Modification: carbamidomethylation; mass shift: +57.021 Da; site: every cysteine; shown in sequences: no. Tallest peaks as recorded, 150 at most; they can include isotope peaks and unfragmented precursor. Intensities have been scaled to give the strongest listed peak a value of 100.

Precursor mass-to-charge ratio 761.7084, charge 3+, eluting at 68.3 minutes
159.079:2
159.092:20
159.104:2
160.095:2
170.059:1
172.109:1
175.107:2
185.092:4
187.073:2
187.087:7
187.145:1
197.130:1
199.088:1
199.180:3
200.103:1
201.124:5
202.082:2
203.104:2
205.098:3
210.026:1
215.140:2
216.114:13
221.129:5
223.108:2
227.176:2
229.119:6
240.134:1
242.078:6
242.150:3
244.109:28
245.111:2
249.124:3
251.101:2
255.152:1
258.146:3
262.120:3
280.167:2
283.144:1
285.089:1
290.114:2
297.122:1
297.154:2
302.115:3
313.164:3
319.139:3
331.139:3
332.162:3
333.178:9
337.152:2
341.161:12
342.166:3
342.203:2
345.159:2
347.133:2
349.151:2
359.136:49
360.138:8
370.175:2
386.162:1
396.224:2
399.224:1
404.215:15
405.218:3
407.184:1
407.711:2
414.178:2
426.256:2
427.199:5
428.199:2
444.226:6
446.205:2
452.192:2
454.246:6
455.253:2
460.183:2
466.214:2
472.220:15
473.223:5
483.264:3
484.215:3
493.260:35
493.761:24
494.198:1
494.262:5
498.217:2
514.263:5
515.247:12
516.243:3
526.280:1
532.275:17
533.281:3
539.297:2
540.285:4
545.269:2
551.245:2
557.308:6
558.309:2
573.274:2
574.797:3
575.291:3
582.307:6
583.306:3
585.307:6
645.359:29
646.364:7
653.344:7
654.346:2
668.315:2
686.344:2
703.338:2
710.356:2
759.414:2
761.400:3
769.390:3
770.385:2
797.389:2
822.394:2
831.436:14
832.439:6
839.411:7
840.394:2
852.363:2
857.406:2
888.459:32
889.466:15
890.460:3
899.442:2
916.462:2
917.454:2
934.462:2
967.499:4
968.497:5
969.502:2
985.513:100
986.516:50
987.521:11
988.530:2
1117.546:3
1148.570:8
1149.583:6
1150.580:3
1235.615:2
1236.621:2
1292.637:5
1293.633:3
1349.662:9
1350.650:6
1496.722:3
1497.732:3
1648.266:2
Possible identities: {"GWDLITTFGGSYPGWLQAGEK": "99%"}
Chemical formula: C107H151N25O31 | Calculated monoisotopic mass: 2282.1008 Da | Intensity explained: 83% | Bond coverage: 16 of 20 | Precursor neutral mass: 2282.103 Da | Stretches of unproven order: G1-W2, G19-K21
Matched peaks: 159.092 imm. W; 160.095 imm. W isotope; 172.109 QA-CO internal; 175.107 TT-CO internal; 185.092 TT-H2O internal; 187.073 GE internal; 187.145 IT-CO internal; 197.130 IT-H2O internal; 199.180 LI-CO internal; 200.103 QA internal; 201.124 DL-CO internal; 202.082 GGS internal; 203.104 TT internal; 205.098 FG internal; 215.140 IT internal; 216.114 a2; 221.129 TF-CO internal; 223.108 SY-CO internal; 227.176 LI internal; 229.119 DL internal; 242.150 LQ internal; 244.109 b2; 245.111 b2 isotope; 249.124 TF internal; 251.101 SY internal; 258.146 y2-H2O; 262.120 FGG internal; 302.115 WD internal; 331.139 a3; 333.178 y3; 341.161 PGW internal; 342.166 PGW internal isotope; 342.203 DLI internal; 349.151 FGGS internal; 359.136 b3; 360.138 b3 isotope; 404.215 y4; 405.218 y4 isotope; 407.711 y7-NH3++; 444.226 a4; 454.246 PGWL internal; 455.253 PGWL internal isotope; 472.220 b4; 473.223 b4 isotope; 493.260 y9++; 493.761 y9++ isotope; 494.262 y9++ 2nd isotope; 514.263 y5-H2O; 515.247 y5-NH3; 532.275 y5; 533.281 y5 isotope; 557.308 a5; 558.309 a5 isotope; 574.797 y10++; 582.307 PGWLQ internal; 583.306 PGWLQ internal isotope; 585.307 b5; 645.359 y6; 646.364 y6 isotope; 653.344 PGWLQA internal; 654.346 PGWLQA internal isotope; 769.390 b7-H2O; 831.436 y7; 832.439 y7 isotope; 888.459 y8; 889.466 y8 isotope; 916.462 b8-H2O; 934.462 b8; 967.499 y9-H2O; 968.497 y9-NH3; 969.502 y9-NH3 isotope; 985.513 y9; 986.516 y9 isotope; 987.521 y9 2nd isotope; 988.530 y9 3rd isotope; 1117.546 b11-H2O; 1148.570 y10; 1235.615 y11; 1236.621 y11 isotope; 1292.637 y12; 1293.633 y12 isotope; 1349.662 y13; 1496.722 y14; 1497.732 y14 isotope

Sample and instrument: The sample under study is from Fusarium graminearum. Sample details: extract: stress granule-enriched fraction. Protein digestion was performed with trypsin. The instrument used was Q Exactive.